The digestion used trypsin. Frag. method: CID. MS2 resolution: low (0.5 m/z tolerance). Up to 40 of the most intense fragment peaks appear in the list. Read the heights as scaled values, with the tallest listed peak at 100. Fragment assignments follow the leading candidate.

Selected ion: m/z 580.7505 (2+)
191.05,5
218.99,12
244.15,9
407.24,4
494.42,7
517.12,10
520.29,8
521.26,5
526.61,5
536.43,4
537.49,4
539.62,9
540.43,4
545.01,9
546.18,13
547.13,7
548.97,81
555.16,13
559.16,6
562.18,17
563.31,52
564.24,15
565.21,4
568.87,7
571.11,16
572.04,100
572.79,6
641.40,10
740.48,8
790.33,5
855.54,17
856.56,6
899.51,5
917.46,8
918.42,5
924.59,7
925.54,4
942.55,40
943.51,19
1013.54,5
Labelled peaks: y2 = 244.15, y3 = 407.24, y4 = 494.42, y5 = 641.40, y6 = 740.48, y7 = 855.54, y8 = 942.55, y9 = 1013.54, b2 = 218.99, b5 = 520.29, b8 = 917.46, y8-H2O = 924.59, b8-H2O = 899.51, a2 = 191.05, parent-H2O^2 = 572.04, y7 13C = 856.56, b8 13C = 918.42, y8 13C = 943.51
Candidate: M(+15.99)ASDVM(+15.99)SYPK (near certain, 99%)
Molecular formula: C48H77N11O18S2
Bond coverage: 8 of 9
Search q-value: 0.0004
Neutral mass: 1159.486 Da
Stretches of unproven order: P9-K10